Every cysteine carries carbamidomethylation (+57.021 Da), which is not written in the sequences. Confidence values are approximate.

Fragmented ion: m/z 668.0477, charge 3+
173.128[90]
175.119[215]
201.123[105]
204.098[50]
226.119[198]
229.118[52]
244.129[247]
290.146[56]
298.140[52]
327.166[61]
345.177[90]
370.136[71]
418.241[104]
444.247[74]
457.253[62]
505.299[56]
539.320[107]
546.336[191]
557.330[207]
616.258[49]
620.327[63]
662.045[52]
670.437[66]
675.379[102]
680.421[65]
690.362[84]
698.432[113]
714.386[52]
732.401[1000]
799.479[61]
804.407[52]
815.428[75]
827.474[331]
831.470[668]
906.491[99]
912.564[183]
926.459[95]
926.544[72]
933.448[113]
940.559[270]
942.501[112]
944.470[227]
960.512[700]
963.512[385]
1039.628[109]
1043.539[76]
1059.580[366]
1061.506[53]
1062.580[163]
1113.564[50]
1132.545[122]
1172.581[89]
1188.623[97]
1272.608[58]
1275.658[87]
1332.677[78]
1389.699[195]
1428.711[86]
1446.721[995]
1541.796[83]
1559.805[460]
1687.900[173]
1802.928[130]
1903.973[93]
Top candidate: KRGDKIEIVGGTKDGTTVK
Estimated confidence: 0.90
Other candidates: -
Intensity explained: 21% | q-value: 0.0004 | Precursor neutral mass: 2001.121 Da | Peptide ends: one end was not made by the enzyme | Stretches of unproven order: K1-D4, K5-I6, G11-K13, G15-K19
Labelled peaks: [(505.299, "y5+"), (620.327, "y6+"), (906.491, "y9+"), (963.512, "y10+"), (1062.580, "y11+"), (457.253, "b4+"), (698.432, "b6+"), (827.474, "b7+"), (940.559, "b8+"), (1039.628, "b9+"), (680.421, "b6-H2O+"), (670.437, "a6+"), (799.479, "a7+"), (912.564, "a8+"), (662.045, "precursor-H2O+++"), (327.166, "int. TKD-H2O"), (345.177, "int. TKD")]

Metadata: Taxon: Caenorhabditis elegans. Recorded for this sample: strain: syp-4::ha(ie29); gfp::cosa-1(meIs8); genotype: HA-tagged SYP-4, GFP-tagged COSA-1; material: meiotic nuclei from germline; time: young adult (48 hours after L1); medium: peptone-enriched nematode growth medium with E. coli OP50; treatment: bait: anti-HA antibody (SYP-4::HA); extract: anti-HA immunoprecipitation, in-gel digestion. The peptides come from proteins digested with chymotrypsin.